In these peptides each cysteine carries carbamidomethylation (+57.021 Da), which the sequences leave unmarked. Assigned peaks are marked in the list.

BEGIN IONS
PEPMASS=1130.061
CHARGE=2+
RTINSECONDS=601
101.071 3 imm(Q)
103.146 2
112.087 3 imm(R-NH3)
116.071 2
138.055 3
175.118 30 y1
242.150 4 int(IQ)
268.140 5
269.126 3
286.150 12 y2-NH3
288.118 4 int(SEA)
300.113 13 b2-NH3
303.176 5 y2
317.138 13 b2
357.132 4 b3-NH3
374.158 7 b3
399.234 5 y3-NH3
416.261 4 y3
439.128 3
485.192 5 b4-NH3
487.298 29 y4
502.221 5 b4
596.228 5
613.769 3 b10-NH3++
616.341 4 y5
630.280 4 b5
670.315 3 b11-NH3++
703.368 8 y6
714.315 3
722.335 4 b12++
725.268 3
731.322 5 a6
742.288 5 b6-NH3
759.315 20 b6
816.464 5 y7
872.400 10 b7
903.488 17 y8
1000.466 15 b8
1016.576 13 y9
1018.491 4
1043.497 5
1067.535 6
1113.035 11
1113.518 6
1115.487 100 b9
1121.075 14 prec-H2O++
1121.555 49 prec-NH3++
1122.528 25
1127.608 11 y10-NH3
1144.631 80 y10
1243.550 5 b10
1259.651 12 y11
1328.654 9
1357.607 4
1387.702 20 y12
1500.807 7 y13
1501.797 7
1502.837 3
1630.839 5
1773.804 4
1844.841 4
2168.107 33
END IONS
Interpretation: CRGQQEIQDQLSLSEALQR [confident]
Modifications: only the fixed ones | Molecular formula: C91H155N31O34S | Theoretical neutral mass: 2258.1073 Da | Matched intensity: 78%

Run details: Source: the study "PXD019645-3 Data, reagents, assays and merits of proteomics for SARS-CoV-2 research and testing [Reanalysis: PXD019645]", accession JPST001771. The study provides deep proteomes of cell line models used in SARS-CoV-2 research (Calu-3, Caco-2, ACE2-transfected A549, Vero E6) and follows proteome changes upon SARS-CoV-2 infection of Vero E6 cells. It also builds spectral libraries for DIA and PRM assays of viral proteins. Experimental condition: material: cells. The enzyme used for digestion was trypsin. Spectra from Orbitrap Fusion Lumos.